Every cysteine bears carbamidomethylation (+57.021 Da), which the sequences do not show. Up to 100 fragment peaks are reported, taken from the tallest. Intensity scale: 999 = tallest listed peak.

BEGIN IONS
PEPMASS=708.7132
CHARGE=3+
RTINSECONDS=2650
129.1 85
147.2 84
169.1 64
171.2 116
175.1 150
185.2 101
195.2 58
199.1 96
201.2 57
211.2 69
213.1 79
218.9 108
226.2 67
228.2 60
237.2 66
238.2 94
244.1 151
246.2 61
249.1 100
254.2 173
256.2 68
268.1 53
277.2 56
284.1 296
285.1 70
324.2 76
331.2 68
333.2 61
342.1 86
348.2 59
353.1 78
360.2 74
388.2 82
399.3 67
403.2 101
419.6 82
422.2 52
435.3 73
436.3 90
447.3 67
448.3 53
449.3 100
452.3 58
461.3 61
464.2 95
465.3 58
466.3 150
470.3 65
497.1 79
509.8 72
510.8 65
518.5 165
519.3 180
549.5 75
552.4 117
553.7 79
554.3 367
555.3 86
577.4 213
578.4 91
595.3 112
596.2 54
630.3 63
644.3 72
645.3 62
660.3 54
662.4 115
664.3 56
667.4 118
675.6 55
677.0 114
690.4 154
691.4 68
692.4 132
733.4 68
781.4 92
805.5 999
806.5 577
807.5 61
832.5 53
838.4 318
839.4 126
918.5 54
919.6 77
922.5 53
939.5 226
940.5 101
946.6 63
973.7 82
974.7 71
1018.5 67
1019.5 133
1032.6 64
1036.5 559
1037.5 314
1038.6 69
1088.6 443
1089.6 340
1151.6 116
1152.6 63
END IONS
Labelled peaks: {"y1": 175.1, "y2": 246.2, "y3": 360.2, "y4^2": 249.1, "y5": 554.3, "y6": 667.4, "y7": 781.4, "y8": 838.4, "y9": 939.5, "y10": 1036.5, "y11": 1151.6, "y13^2": 660.3, "b2": 254.2, "b4": 464.2, "b5": 577.4, "b6": 690.4, "b7": 805.5, "b7^2": 403.2, "b9": 973.7, "b10": 1088.6, "y3-H2O": 342.1, "y10-H2O": 1018.5, "y10-NH3": 1019.5, "b3-H2O": 333.2, "b4-NH3": 447.3, "a2": 226.2, "a4": 436.3, "y5 isotope": 555.3, "b5 isotope": 578.4, "b6 isotope": 691.4, "b7 isotope": 806.5, "y8 isotope": 839.4, "y9 isotope": 940.5, "y10 isotope": 1037.5, "b10 isotope": 1089.6, "y11 isotope": 1152.6}
Potential peptides:
  PRPIILDPADPTGNLGHNAR [confident]
Error: -2.7 ppm; Bond coverage: 16 of 19; Neutral mass: 2123.118 Da; Residues the ladder does not order: P1-R2, P3-I4, P8-A9

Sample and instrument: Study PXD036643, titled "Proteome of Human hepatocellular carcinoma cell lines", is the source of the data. Sample: Homo sapiens. Proteomic profiling of nine commonly used hepatocellular carcinoma cell lines, with each cell line's digest fractionated by high-pH reversed-phase chromatography into six fractions and analysed by data-dependent LC-MS/MS. The aim is a proteome overview of the cell lines and a spectral library for DIA quantification. The runs here are the six fractions of one replicate of the HCCLM3 cell line. Sample conditions: run type: fraction series; strain: HCCLM3; material: cultured cells; health: hepatocellular carcinoma; medium: DMEM with 10% fetal bovine serum; extract: whole-cell lysate tryptic peptides, high-pH reversed-phase fractionated; fraction: 5. The proteins had been digested by trypsin. Fragment spectra were generated by HCD and measured on Q Exactive HF. Fragment masses are of low resolution, good to about 0.5 m/z.